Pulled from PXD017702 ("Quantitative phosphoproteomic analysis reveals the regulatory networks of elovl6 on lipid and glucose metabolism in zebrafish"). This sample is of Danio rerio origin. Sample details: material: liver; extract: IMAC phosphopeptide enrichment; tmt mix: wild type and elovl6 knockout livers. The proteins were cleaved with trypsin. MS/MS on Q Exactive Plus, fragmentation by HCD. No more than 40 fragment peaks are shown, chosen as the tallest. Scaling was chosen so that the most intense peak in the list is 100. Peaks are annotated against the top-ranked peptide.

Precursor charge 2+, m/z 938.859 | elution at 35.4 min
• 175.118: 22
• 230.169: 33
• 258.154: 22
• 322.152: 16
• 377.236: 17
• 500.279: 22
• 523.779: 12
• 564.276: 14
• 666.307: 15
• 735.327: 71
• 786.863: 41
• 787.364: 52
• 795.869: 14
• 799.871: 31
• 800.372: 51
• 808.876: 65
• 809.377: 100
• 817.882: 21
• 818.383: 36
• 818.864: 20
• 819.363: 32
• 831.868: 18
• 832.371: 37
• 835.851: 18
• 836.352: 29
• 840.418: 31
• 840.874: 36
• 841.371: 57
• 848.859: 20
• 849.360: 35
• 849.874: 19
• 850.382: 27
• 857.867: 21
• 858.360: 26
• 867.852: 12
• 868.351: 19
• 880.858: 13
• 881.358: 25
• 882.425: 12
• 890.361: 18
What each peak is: {"175.118": "y1", "230.169": "whole tag", "258.154": "y2-CH4SO", "322.152": "y2", "377.236": "b1", "500.279": "y4-CH4SO", "564.276": "y4", "666.307": "b3", "735.327": "b4-H3PO4"}
Call: [TMT6plex]-FC[Carbamidomethyl]ES[Phospho]PTS[Phospho]DLEM[Oxidation]R
Confidence in the match: 70%
Not ruled out: [TMT6plex]-FC[Carbamidomethyl]ES[Phospho]PT[Phospho]SDLEM[Oxidation]R (confidence 30%)
The peaks do not settle the modification site.